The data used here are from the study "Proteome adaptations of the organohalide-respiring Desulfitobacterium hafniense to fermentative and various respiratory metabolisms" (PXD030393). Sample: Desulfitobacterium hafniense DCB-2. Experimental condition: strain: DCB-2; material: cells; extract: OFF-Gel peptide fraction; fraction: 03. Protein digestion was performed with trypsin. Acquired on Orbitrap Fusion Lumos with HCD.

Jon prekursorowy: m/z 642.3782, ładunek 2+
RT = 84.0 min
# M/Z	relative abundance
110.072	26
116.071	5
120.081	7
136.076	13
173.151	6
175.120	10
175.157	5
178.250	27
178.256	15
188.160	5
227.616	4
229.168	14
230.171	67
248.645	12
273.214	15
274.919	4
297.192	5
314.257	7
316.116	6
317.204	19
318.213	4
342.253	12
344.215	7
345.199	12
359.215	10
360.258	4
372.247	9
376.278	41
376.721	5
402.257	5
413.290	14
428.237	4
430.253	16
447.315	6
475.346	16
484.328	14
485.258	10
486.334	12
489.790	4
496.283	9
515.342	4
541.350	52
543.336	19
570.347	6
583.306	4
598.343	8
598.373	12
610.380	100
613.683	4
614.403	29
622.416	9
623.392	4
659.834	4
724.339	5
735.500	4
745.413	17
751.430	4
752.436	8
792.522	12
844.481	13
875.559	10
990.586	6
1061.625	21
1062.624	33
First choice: [+229.1629]-DM[+15.9949]GLFVK[+229.1629] (confidence 0.90)
Formula: C53[13C]8H100N10[15N]2O15S
Calculated monoisotopic mass: 1282.7361 Da
Precursor error: +4.5 ppm
Matched intensity: 40%
Observed mass: 1282.742 Da
Order not fixed by the main ion series: none
Identified fragments:
- 610.380: precursor-CH4SO++
- 230.171: intact tag
- 376.278: y1
- 317.204: a1
- 745.413: b5-CH4SO
- 475.346: y2
- 844.481: b6-CH4SO
- 792.522: y5
- 345.199: b1
- 875.559: y6-CH4SO
- 485.258: b3-CH4SO
- 622.416: y3
- 598.343: b4-CH4SO
- 120.081: immonium F
- 735.500: y4
- 428.237: b2-CH4SO